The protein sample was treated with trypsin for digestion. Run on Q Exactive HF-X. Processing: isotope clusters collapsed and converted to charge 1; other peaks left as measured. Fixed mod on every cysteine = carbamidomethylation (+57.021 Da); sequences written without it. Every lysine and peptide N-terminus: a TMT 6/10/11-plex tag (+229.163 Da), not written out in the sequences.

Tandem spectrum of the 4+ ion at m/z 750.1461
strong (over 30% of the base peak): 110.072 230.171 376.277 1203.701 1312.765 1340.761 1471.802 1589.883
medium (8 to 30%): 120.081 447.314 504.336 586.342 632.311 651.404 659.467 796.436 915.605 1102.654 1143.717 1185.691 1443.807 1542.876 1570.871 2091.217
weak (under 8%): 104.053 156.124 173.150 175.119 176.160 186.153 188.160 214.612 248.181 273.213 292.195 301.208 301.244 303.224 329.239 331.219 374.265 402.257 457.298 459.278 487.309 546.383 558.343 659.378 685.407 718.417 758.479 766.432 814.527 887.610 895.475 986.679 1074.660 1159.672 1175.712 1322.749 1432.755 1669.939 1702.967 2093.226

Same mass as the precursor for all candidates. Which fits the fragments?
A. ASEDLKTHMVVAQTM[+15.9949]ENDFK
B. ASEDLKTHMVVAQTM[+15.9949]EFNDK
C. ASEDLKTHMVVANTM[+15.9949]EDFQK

Best fit: C

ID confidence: almost certain, 99%
Matched peaks:
376.277  y_1
504.336  y_2
651.404  y_3
766.432  y_4
895.475  y_5
301.208  b_1
632.311  b_4
1102.654  b_6
1203.701  b_7
1340.761  b_8
1471.802  b_9
1570.871  b_10
1669.939  b_11
487.309  y_2-NH3
1185.691  b_7-H2O
1322.749  b_8-H2O
273.213  a_1
1074.660  a_6
1175.712  a_7
1312.765  a_8
1443.807  a_9
1542.876  a_10
104.053  M immonium
110.072  H immonium
120.081  F immonium
230.171  intact tag